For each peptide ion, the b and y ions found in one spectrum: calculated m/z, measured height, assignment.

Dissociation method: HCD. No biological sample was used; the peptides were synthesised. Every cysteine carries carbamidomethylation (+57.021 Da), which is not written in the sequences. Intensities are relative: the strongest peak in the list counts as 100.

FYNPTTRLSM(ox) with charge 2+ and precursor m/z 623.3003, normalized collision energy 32
Peak: 166.05, Intensity: 8 (y1) | Peak: 253.09, Intensity: 7 (y2) | Peak: 311.14, Intensity: 32 (b2)
Peak: 366.17, Intensity: 2 (y3) | Peak: 411.21, Intensity: 28 (y7^2) | Peak: 425.18, Intensity: 8 (b3)
Peak: 468.23, Intensity: 4 (y8^2) | Peak: 522.27, Intensity: 3 (y4) | Peak: 623.32, Intensity: 15 (y5)
Peak: 724.37, Intensity: 13 (y6) | Peak: 821.42, Intensity: 100 (y7) | Peak: 880.43, Intensity: 3 (b7)
Peak: 935.46, Intensity: 43 (y8) | Peak: 1080.55, Intensity: 2 (b9) | Peak: 1098.52, Intensity: 4 (y9)

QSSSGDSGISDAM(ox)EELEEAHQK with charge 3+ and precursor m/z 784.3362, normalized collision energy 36
Peak: 147.11, Intensity: 29 (y1) | Peak: 216.10, Intensity: 53 (b2) | Peak: 275.17, Intensity: 40 (y2)
Peak: 412.23, Intensity: 93 (y3) | Peak: 483.27, Intensity: 86 (y4) | Peak: 612.31, Intensity: 81 (y5)
Peak: 706.26, Intensity: 25 (b8) | Peak: 741.35, Intensity: 88 (y6) | Peak: 766.83, Intensity: 9 (y13^2)
Peak: 819.35, Intensity: 10 (b9) | Peak: 854.44, Intensity: 100 (y7) | Peak: 983.48, Intensity: 59 (y8)
Peak: 1021.41, Intensity: 9 (b11) | Peak: 1112.52, Intensity: 69 (y9) | Peak: 1259.56, Intensity: 13 (y10)
Peak: 1532.65, Intensity: 21 (y13)

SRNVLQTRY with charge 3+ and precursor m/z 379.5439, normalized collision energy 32
Peak: 179.60, Intensity: 1 (b3^2) | Peak: 182.08, Intensity: 15 (y1) | Peak: 244.14, Intensity: 14 (b2)
Peak: 338.18, Intensity: 6 (y2) | Peak: 358.18, Intensity: 88 (b3) | Peak: 439.23, Intensity: 33 (y3)
Peak: 457.25, Intensity: 100 (b4) | Peak: 567.29, Intensity: 87 (y4) | Peak: 570.34, Intensity: 13 (b5)
Peak: 680.37, Intensity: 7 (y5)

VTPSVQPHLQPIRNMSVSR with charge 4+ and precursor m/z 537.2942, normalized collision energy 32
Peak: 175.12, Intensity: 6 (y1) | Peak: 201.12, Intensity: 25 (b2) | Peak: 479.93, Intensity: 4 (y12^3)
Peak: 480.27, Intensity: 7 (b9^2) | Peak: 512.28, Intensity: 19 (y13^3) | Peak: 530.29, Intensity: 16 (y9^2)
Peak: 587.99, Intensity: 7 (y15^3) | Peak: 594.32, Intensity: 15 (y10^2) | Peak: 617.00, Intensity: 24 (y16^3)
Peak: 649.35, Intensity: 32 (y17^3) | Peak: 650.86, Intensity: 19 (y11^2) | Peak: 693.33, Intensity: 2 (y6)
Peak: 719.39, Intensity: 10 (y12^2) | Peak: 767.92, Intensity: 100 (y13^2) | Peak: 831.95, Intensity: 20 (y14^2)
Peak: 881.48, Intensity: 11 (y15^2) | Peak: 925.00, Intensity: 10 (y16^2)

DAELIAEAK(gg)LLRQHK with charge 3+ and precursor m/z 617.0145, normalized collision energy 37
Peak: 147.11, Intensity: 19 (y1) | Peak: 187.07, Intensity: 100 (b2) | Peak: 284.17, Intensity: 16 (y2)
Peak: 316.11, Intensity: 98 (b3) | Peak: 341.21, Intensity: 6 (y5^2) | Peak: 412.23, Intensity: 5 (y3)
Peak: 429.20, Intensity: 16 (b4) | Peak: 518.82, Intensity: 9 (y7^2) | Peak: 554.34, Intensity: 26 (y8^2)
Peak: 568.33, Intensity: 26 (y4) | Peak: 618.86, Intensity: 25 (y9^2) | Peak: 654.38, Intensity: 85 (y10^2)
Peak: 681.42, Intensity: 25 (y5) | Peak: 710.92, Intensity: 51 (y11^2) | Peak: 767.46, Intensity: 21 (y12^2)
Peak: 794.50, Intensity: 37 (y6) | Peak: 831.99, Intensity: 12 (y13^2) | Peak: 1036.64, Intensity: 23 (y7)
Peak: 1107.67, Intensity: 24 (y8) | Peak: 1236.72, Intensity: 11 (y9) | Peak: 1307.75, Intensity: 19 (y10)

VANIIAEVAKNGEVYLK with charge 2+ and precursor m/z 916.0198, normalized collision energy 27
Peak: 147.11, Intensity: 20 (y1) | Peak: 260.20, Intensity: 30 (y2) | Peak: 285.16, Intensity: 40 (b3)
Peak: 398.24, Intensity: 50 (b4) | Peak: 423.26, Intensity: 30 (y3) | Peak: 511.32, Intensity: 20 (b5)
Peak: 655.36, Intensity: 100 (b13^2) | Peak: 704.89, Intensity: 10 (b14^2) | Peak: 711.40, Intensity: 10 (b7)
Peak: 717.40, Intensity: 20 (y13^2) | Peak: 810.47, Intensity: 10 (b8) | Peak: 822.44, Intensity: 30 (y7)
Peak: 830.97, Intensity: 10 (y15^2) | Peak: 881.51, Intensity: 10 (b9) | Peak: 950.53, Intensity: 20 (y8)
Peak: 1021.57, Intensity: 40 (y9) | Peak: 1120.64, Intensity: 20 (y10) | Peak: 1249.68, Intensity: 30 (y11)
Peak: 1320.72, Intensity: 60 (y12) | Peak: 1433.80, Intensity: 30 (y13)

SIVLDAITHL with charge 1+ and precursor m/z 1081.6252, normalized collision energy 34
Peak: 201.12, Intensity: 49 (b2) | Peak: 269.16, Intensity: 100 (y2) | Peak: 300.19, Intensity: 60 (b3)
Peak: 370.21, Intensity: 98 (y3) | Peak: 413.28, Intensity: 9 (b4) | Peak: 483.29, Intensity: 14 (y4)
Peak: 528.30, Intensity: 26 (b5) | Peak: 554.33, Intensity: 24 (y5) | Peak: 599.34, Intensity: 36 (b6)
Peak: 669.36, Intensity: 12 (y6) | Peak: 782.44, Intensity: 6 (y7) | Peak: 813.47, Intensity: 8 (b8)
Peak: 950.53, Intensity: 8 (b9)

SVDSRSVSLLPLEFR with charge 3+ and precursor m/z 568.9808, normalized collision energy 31
Peak: 175.12, Intensity: 4 (y1) | Peak: 187.11, Intensity: 6 (b2) | Peak: 322.19, Intensity: 11 (y2)
Peak: 331.19, Intensity: 47 (y5^2) | Peak: 387.73, Intensity: 3 (y6^2) | Peak: 409.70, Intensity: 2 (b8^2)
Peak: 451.23, Intensity: 9 (y3) | Peak: 466.25, Intensity: 2 (b9^2) | Peak: 545.27, Intensity: 2 (b5)
Peak: 564.31, Intensity: 11 (y4) | Peak: 632.30, Intensity: 3 (b6) | Peak: 661.37, Intensity: 100 (y5)
Peak: 702.40, Intensity: 4 (y12^2) | Peak: 731.37, Intensity: 3 (b7) | Peak: 759.92, Intensity: 18 (y13^2)
Peak: 774.45, Intensity: 5 (y6) | Peak: 818.40, Intensity: 10 (b8) | Peak: 931.48, Intensity: 31 (b9)
Peak: 974.57, Intensity: 1 (y8) | Peak: 1044.57, Intensity: 11 (b10)

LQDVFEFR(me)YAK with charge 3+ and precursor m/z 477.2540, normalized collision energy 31
Peak: 147.11, Intensity: 25 (y1) | Peak: 218.15, Intensity: 9 (y2) | Peak: 242.15, Intensity: 26 (b2)
Peak: 349.70, Intensity: 15 (y5^2) | Peak: 357.18, Intensity: 9 (b3) | Peak: 381.21, Intensity: 8 (y3)
Peak: 414.22, Intensity: 13 (y6^2) | Peak: 487.76, Intensity: 100 (y7^2) | Peak: 537.29, Intensity: 32 (y8^2)
Peak: 551.33, Intensity: 16 (y4) | Peak: 594.81, Intensity: 84 (y9^2) | Peak: 658.84, Intensity: 29 (y10^2)
Peak: 698.40, Intensity: 69 (y5) | Peak: 827.44, Intensity: 66 (y6) | Peak: 974.51, Intensity: 95 (y7)
Peak: 1073.58, Intensity: 12 (y8) | Peak: 1188.60, Intensity: 3 (y9)

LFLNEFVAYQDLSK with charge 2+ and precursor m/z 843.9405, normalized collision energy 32
Peak: 147.11, Intensity: 5 (y1) | Peak: 234.14, Intensity: 17 (y2) | Peak: 261.16, Intensity: 100 (b2)
Peak: 347.23, Intensity: 14 (y3) | Peak: 374.24, Intensity: 9 (b3) | Peak: 462.26, Intensity: 24 (y4)
Peak: 488.29, Intensity: 4 (b4) | Peak: 590.31, Intensity: 20 (y5) | Peak: 600.30, Intensity: 7 (y10^2)
Peak: 617.33, Intensity: 7 (b5) | Peak: 657.32, Intensity: 2 (y11^2) | Peak: 753.38, Intensity: 31 (y6)
Peak: 764.40, Intensity: 2 (b6) | Peak: 824.41, Intensity: 56 (y7) | Peak: 923.48, Intensity: 33 (y8)
Peak: 1070.55, Intensity: 28 (y9) | Peak: 1199.59, Intensity: 12 (y10) | Peak: 1313.64, Intensity: 19 (y11)
Peak: 1426.72, Intensity: 10 (y12)

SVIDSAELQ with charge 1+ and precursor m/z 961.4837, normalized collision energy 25
Peak: 147.08, Intensity: 11 (y1) | Peak: 187.11, Intensity: 8 (b2) | Peak: 260.16, Intensity: 20 (y2)
Peak: 300.19, Intensity: 7 (b3) | Peak: 389.20, Intensity: 7 (y3) | Peak: 415.22, Intensity: 16 (b4)
Peak: 502.25, Intensity: 15 (b5) | Peak: 547.27, Intensity: 10 (y5) | Peak: 573.29, Intensity: 29 (b6)
Peak: 662.30, Intensity: 10 (y6) | Peak: 702.33, Intensity: 100 (b7) | Peak: 775.38, Intensity: 13 (y7)
Peak: 815.41, Intensity: 44 (b8)

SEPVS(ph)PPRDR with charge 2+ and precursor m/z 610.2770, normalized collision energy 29
Peak: 175.12, Intensity: 39 (y1) | Peak: 217.08, Intensity: 11 (b2) | Peak: 290.15, Intensity: 5 (y2)
Peak: 314.13, Intensity: 5 (b3) | Peak: 320.68, Intensity: 78 (y5^2) | Peak: 404.18, Intensity: 9 (y6^2)
Peak: 413.20, Intensity: 2 (b4) | Peak: 502.24, Intensity: 100 (y8^2) | Peak: 543.30, Intensity: 10 (y4)
Peak: 640.35, Intensity: 76 (y5) | Peak: 807.35, Intensity: 6 (y6) | Peak: 1003.47, Intensity: 5 (y8)
Peak: 1045.44, Intensity: 5 (b9)